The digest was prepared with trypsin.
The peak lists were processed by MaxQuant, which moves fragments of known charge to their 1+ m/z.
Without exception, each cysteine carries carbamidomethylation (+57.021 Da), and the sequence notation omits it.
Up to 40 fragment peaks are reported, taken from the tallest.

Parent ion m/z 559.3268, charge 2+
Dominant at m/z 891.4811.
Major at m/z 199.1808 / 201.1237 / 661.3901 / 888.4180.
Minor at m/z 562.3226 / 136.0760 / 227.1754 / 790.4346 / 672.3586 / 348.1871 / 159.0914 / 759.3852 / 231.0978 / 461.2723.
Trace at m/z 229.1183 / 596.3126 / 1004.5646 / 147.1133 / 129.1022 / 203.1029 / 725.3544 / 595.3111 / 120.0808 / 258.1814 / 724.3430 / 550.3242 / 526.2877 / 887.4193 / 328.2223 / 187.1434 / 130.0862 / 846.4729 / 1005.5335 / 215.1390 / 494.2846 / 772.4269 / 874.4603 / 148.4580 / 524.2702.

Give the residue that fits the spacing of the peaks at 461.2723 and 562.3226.
The two peaks differ by 101.0503; this matches threonine (T), residue mass 101.0477.

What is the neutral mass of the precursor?
The expression (m/z − 1.00728) × 2 evaluates to 1116.639 Da.

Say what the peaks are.
y1 147.11, y3 348.19, y4 461.27, y5 562.32, y6 661.39, y7 790.43, y8 891.48, y9 1004.56, b2 227.18, b3 328.22, y1-H2O 129.10, y1-NH3 130.09, y7-H2O 772.43, y8-NH3 874.46, a2 199.18, prec-H2O(2+) 550.32, int(LT-CO) 187.14, int(VT) 201.12, int(TE-CO) 203.10, int(LT) 215.14, int(EV) 229.12, int(TE) 231.10

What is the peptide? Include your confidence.
LLTEVTLSNK - 99%